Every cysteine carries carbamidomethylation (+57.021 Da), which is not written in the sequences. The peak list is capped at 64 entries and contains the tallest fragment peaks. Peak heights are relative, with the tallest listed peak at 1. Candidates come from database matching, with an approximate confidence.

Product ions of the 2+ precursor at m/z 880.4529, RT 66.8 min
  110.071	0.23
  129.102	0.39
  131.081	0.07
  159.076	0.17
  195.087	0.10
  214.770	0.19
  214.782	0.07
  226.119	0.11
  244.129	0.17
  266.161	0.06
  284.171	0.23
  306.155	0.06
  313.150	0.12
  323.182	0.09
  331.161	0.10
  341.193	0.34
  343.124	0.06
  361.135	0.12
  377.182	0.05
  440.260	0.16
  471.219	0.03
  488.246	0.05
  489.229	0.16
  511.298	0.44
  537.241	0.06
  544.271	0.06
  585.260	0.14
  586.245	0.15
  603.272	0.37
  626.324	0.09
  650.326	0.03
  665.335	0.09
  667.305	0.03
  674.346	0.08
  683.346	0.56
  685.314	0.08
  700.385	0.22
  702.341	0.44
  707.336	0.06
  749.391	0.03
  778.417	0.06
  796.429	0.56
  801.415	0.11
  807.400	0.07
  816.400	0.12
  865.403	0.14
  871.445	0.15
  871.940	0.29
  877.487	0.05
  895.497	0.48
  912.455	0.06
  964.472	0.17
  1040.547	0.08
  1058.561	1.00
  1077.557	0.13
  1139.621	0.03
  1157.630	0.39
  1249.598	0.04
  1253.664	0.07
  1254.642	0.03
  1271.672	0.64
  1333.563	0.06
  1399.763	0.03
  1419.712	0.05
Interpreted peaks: 284.171 y2 +HK, 341.193 y3 +G, 440.260 y4 +V, 511.298 y5 +A, 626.324 y6 +D, 683.346 y7 +G, 796.429 y8 +I, 895.497 y9 +V, 1058.561 y10 +Y, 1157.630 y11 +V, 1271.672 y12 +N, 1399.763 y13 +K, 700.385 y13++, 801.415 y15++ +SD, 159.076 b2 +SA, 361.135 b4 +SD, 489.229 b5 +K, 603.272 b6 +N, 702.341 b7 +V, 865.403 b8 +Y, 964.472 b9 +V, 1077.557 b10 +I, 1249.598 b12 +GD, 1419.712 b14 +AV, 807.400 b16++ +GH, 129.102 y1-H2O, 266.161 y2-H2O, 323.182 y3-H2O, 665.335 y7-H2O, 778.417 y8-H2O, 877.487 y9-H2O, 1040.547 y10-H2O, 1139.621 y11-H2O, 1253.664 y12-H2O, 1254.642 y12-NH3, 749.391 y14-NH3++, 343.124 b4-H2O, 471.219 b5-H2O, 585.260 b6-H2O, 586.245 b6-NH3, 685.314 b7-NH3, 131.081 a2, 674.346 a7, 871.445 precursor-H2O++, 871.940 precursor-NH3++, 195.087 GH internal, 244.129 DK internal, 313.150 SDK-H2O internal, 331.161 SDK internal, 377.182 NVY internal, 110.071 immonium H
ID: SASDKNVYVIGDAVGHK
Chance of being right: 0.99
Formula: C76H122N22O26; Calculated monoisotopic mass: 1758.8901 Da; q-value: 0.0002; Order taken from the database: S1-A2, S3-D4

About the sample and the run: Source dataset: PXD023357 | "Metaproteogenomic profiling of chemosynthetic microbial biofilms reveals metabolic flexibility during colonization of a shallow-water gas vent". Digestion: trypsin.